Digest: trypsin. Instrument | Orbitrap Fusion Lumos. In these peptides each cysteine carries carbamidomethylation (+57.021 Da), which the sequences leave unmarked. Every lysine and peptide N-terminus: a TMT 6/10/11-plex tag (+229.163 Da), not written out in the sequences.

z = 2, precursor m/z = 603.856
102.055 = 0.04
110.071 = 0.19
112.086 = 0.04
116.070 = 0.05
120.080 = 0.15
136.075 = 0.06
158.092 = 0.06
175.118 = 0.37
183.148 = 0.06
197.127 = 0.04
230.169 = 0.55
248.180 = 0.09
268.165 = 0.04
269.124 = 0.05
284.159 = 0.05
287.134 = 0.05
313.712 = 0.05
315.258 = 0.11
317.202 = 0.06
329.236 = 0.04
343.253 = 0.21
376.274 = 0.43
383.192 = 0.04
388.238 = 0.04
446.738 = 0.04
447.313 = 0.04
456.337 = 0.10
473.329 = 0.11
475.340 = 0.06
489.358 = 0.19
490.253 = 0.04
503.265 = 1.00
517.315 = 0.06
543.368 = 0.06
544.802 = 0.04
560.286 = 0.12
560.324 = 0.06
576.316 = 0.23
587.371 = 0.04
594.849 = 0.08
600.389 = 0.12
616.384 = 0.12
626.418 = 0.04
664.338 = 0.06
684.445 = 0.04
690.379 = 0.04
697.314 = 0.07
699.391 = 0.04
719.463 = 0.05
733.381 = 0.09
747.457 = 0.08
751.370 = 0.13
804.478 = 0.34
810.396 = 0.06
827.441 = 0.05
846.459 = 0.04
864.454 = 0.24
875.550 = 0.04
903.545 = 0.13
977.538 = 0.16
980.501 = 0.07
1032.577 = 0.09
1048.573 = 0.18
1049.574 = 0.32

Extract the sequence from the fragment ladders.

Precursor at m/z 603.856 and 2+, hence neutral mass 1205.697 Da.

y ladder from the C-terminus, baseline water + proton = 19.018:
y1 175.118: +156.100 = R
y? 664.338: +489.220 = an open gap
y? 751.370: +87.032 = S
y? 864.454: +113.084 = L/I
Spacing between the final y ion and MH+: 342.25 = L/I with the terminal +229.16

We read the b series from the N-terminus, starting from a proton (1.007):
b1 343.253: +342.246 = L/I with the terminal +229.16
b2 456.337: +113.084 = L/I
b3 543.368: +87.031 = S
b4 600.389: +57.021 = G
b5 747.457: +147.068 = F
b6 804.478: +57.021 = G
b7 903.545: +99.067 = V
From the last b ion to the whole peptide (MH+ - H2O): 285.15 = perhaps E + R, or V + W (order unknown)

From b 903.545, y 175.118 and the neutral mass: 129.05 = E

Peptide matched to the spectrum: LLSGFGVER, computed mass 1205.697 Da. The ladders do not distinguish L from I.

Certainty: near certain
Annotation: 102.055 imm(E), 112.086 imm(R-NH3), 120.080 imm(F), 158.092 y1-NH3, 175.118 y1, 230.169 cleaved tag, 287.134 y2-NH3, 315.258 a1, 343.253 b1, 456.337 b2, 543.368 b3, 594.849 p-H2O 2+, 600.389 b4, 664.338 y6, 719.463 a5, 747.457 b5, 751.370 y7, 804.478 b6, 864.454 y8, 875.550 a7, 903.545 b7